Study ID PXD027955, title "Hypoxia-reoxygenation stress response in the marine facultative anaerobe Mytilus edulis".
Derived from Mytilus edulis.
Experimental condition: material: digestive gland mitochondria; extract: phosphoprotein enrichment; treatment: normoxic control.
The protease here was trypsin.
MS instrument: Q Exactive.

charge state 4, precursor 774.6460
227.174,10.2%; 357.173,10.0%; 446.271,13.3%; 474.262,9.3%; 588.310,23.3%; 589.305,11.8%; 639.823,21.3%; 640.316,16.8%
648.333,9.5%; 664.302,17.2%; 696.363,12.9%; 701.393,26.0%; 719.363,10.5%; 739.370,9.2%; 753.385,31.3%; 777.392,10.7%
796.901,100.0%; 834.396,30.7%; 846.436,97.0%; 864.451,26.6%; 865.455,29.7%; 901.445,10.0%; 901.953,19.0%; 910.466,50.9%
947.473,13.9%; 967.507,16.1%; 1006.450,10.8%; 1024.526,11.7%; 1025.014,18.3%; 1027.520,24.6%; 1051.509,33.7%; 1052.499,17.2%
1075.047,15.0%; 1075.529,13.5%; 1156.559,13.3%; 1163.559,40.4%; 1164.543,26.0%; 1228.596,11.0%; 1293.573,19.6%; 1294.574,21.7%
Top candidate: YKDLQADITDLQVSNIARPSEYESAIR
Est. probability: 99%
Also possible: none found
Formula: C134H215N37O47
Theoretical neutral mass: 3094.5571 Da
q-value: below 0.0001
Order taken from the database: Y1-Q5, A17-R18, P19-E23, S24-R27
Ion assignments: y4+ at 446.271; y9+ at 1051.509; y11++ at 639.823; y12++ at 696.363; y13++ at 753.385; y14++ at 796.901; y15++ at 846.436; y16++ at 910.466; y18++ at 1024.526; y19++ at 1075.047; b5+ at 648.333; b6+ at 719.363; b7+ at 834.396; b8+ at 947.473; b10+ at 1163.559; y16-NH3++ at 901.953; int DLQ at 357.173
Likely co-fragmented peptide: SREYQLNDSAEYYLNALDR, charge 3, m/z 774.03; its peaks: y4+ at 474.262; y5+ at 588.310; b5+ at 664.302; y6+ at 701.393; y7+ at 864.451; b8+ at 1006.450; y8+ at 1027.520; y9+ at 1156.559; b11+ at 1293.573